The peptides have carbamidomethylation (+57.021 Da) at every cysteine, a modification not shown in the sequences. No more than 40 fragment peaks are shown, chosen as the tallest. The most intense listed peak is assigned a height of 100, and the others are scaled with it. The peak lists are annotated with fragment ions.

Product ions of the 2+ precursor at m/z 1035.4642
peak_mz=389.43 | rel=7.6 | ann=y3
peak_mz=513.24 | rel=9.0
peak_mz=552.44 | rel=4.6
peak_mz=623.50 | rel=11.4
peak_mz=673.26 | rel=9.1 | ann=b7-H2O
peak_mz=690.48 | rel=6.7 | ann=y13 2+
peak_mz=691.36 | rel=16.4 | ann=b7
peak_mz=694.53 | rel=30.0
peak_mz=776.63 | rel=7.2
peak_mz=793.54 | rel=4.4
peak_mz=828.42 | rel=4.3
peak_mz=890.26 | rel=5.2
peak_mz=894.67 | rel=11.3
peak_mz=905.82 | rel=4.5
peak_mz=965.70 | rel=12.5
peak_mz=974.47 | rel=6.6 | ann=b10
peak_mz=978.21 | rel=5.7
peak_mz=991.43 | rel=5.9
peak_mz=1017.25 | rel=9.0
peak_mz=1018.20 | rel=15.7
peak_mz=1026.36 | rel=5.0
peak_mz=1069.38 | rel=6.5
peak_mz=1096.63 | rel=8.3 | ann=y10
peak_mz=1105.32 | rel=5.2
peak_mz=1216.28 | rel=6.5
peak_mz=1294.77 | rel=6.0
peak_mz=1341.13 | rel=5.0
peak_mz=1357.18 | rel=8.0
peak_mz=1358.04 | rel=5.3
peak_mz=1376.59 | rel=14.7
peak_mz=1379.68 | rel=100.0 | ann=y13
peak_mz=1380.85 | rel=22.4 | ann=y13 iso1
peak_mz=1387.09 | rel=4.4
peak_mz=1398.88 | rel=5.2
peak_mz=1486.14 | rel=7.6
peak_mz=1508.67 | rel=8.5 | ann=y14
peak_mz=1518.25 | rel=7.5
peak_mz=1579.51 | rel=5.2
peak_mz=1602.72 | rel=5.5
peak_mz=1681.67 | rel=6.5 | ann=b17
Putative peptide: SGADCAEPADM[+15.9949]ATVAAFTLR
Estimated probability: 0.90
Elemental formula: C85H136N24O32S2
Monoisotopic mass: 2068.9194 Da
Precursor error: -2.7 ppm
Bonds covered: 4 of 19
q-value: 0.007
Neutral mass: 2068.914 Da
Order not shown by the fragments: S1-A6, P8-D10, M11-F17, T18-R20

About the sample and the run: Sample details: organism: Thraustochytrium sp; strain: ATCC 26185; material: cells; treatment: NaCl 0 g/L. Protein cleavage by trypsin. Fragmentation was done with CID. MS2 resolution: low (0.5 m/z tolerance).